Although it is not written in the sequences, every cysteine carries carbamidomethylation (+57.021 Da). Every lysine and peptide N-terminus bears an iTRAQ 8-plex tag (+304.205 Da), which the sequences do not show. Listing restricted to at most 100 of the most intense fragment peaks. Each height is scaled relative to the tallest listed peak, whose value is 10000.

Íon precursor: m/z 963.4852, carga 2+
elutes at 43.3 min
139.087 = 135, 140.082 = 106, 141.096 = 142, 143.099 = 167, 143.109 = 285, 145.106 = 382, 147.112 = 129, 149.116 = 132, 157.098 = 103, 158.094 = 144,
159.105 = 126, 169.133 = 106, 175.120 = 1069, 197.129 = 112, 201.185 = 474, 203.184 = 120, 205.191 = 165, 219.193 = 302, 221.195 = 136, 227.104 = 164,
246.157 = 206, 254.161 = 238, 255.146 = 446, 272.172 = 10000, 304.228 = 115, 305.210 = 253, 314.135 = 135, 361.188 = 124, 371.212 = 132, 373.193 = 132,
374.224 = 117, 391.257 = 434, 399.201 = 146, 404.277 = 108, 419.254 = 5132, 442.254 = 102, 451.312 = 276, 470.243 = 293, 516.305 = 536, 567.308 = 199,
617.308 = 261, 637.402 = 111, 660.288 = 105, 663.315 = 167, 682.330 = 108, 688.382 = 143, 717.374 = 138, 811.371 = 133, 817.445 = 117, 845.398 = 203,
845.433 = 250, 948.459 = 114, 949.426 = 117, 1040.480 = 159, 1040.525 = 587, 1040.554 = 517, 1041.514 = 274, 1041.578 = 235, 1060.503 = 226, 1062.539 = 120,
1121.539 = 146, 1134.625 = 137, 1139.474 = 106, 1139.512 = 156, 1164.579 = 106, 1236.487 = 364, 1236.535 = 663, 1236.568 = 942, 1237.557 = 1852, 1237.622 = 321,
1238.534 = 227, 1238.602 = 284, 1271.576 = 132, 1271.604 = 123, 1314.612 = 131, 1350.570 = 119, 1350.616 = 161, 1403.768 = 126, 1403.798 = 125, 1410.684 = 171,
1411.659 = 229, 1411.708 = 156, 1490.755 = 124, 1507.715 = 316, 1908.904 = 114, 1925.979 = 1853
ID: NPPGFAFVEFEDPR (confidence 99%)
Modifications: only the fixed ones
Molecular formula: C83[13C]7H128N21[15N]O25
Calculated monoisotopic mass: 1924.9626 Da
Mass error: -3.5 ppm
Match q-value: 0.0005
Measured neutral mass: 1924.956 Da
Residues whose order the peaks leave open: P3-F5, A6-V8, F10-D12
Assigned peaks: y1-NH3 = 158.094 | y1 = 175.120 | y2-H2O = 254.161 | y2-NH3 = 255.146 | y2 = 272.172 | a1 = 391.257 | int. PPGF = 399.201 | b1 = 419.254 | int. PPGFA = 470.243 | b2 = 516.305 | int. PPGFAF = 617.308 | y5 = 663.315 | b5 = 817.445 | b8 = 1134.625 | y10-H2O = 1238.602 | y12 = 1410.684 | y13 = 1507.715 | prec = 1925.979

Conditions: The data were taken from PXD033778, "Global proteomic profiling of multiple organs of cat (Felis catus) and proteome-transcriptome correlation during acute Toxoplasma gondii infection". Origin (species): Felis catus. Conditions of this sample: time: 7 days post-infection. Proteins were digested with trypsin. Instrument of acquisition: TripleTOF 5600.